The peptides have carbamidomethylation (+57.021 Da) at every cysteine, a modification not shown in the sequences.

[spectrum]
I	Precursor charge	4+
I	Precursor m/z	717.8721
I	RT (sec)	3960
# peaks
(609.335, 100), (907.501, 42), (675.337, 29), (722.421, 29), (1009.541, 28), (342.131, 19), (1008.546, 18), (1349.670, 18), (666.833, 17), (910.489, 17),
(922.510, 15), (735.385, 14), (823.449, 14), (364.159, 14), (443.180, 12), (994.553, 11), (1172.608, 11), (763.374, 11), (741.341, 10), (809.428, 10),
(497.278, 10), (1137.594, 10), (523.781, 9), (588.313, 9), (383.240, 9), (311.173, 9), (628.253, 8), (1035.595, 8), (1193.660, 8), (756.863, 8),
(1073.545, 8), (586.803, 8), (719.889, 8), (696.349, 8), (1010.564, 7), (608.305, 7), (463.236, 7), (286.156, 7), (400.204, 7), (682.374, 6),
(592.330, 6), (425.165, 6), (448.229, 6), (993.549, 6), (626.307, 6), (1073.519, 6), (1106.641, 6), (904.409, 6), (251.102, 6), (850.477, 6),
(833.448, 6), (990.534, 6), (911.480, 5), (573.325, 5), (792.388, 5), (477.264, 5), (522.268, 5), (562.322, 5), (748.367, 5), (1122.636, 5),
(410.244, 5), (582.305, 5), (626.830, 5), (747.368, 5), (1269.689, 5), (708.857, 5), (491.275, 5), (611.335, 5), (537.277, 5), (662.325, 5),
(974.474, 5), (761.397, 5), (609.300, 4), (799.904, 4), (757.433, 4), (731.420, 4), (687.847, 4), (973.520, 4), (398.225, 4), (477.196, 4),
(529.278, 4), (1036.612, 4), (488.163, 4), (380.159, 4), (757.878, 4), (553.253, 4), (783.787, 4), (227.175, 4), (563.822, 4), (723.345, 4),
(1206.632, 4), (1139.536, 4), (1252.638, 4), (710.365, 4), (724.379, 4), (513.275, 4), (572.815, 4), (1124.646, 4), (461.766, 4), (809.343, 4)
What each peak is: 609.335 y5, 907.501 y8, 675.337 y12++, 722.421 y6, 342.131 int. PDE, 1008.546 y9, 1349.670 y12, 666.833 y12-NH3++, 735.385 a6, 364.159 int. PEH, 1172.608 b10, 763.374 b6, 1137.594 y10, 383.240 y3, 311.173 int. PNV, 628.253 int. PDETGQ, 756.863 y13++, 1073.545 b9, 586.803 b10++, 608.305 b5-H2O, 448.229 int. VHPN, 626.307 b5, 251.102 b2, 850.477 y7, 833.448 y7-NH3, 990.534 y9-H2O, 792.388 y14++, 748.367 y13-NH3++, 537.277 b9++, 974.474 b8
Best match: YSIYVHPNVVIAYPDETGQLPEHVK
Chance of being right: 99%
Chemical formula: C133H198N32O39 | Monoisotopic mass: 2867.4494 Da | Share of listed intensity explained: 50% | Bond coverage: 16 of 24 | Order not shown by the fragments: Y1-S2, I3-V5, P7-N8, P14-D15, P21-E22, H23-K25

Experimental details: This sample is of Adineta vaga origin. Experimental condition: material: whole animal soluble protein extract. Cleavage enzyme: trypsin. The instrument used was timsTOF Pro.